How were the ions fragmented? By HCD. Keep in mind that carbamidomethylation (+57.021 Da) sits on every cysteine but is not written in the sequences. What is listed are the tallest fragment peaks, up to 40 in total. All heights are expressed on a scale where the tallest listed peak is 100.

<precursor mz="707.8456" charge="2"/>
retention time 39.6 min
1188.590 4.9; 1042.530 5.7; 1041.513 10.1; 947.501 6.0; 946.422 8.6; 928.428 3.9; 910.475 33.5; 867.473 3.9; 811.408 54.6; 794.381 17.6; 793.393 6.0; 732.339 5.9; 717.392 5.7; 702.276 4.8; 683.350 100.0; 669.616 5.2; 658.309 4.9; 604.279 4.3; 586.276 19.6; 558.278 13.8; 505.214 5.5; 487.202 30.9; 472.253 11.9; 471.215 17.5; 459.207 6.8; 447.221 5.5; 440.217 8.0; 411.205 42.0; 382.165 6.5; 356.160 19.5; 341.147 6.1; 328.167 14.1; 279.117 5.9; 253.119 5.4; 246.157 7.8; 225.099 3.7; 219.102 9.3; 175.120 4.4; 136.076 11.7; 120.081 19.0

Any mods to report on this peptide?
No modification to report.

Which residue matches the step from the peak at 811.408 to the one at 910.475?
A difference of 99.067 is observed; it matches valine (V), residue mass 99.068.

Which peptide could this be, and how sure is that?
EPFMVQPNPEAR
Certainty: 0.99
Other contenders: nothing close

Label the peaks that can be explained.
175.120 [y1+]; 246.157 [y2+]; 472.253 [y4+]; 683.350 [y6+]; 811.408 [y7+]; 910.475 [y8+]; 1041.513 [y9+]; 1188.590 [y10+]; 505.214 [b4+]; 604.279 [b5+]; 732.339 [b6+]; 793.393 [y7-H2O+]; 794.381 [y7-NH3+]; 356.160 [b3-H2O+]; 487.202 [b4-H2O+]; 586.276 [b5-H2O+]; 279.117 [int FM]; 341.147 [int NPE]; 120.081 [imm F]

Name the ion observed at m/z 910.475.
The m/z 910.475 peak is y8+, meaning the last 8 residues (VQPNPEAR), charge 1+.

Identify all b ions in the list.
b4, b5 and b6.

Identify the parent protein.
Tubby-related protein 3 (TULP3, O75386), residues 45 to 56.

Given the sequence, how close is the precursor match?
By calculation the m/z is 707.8428, which means an error of +3.9 ppm.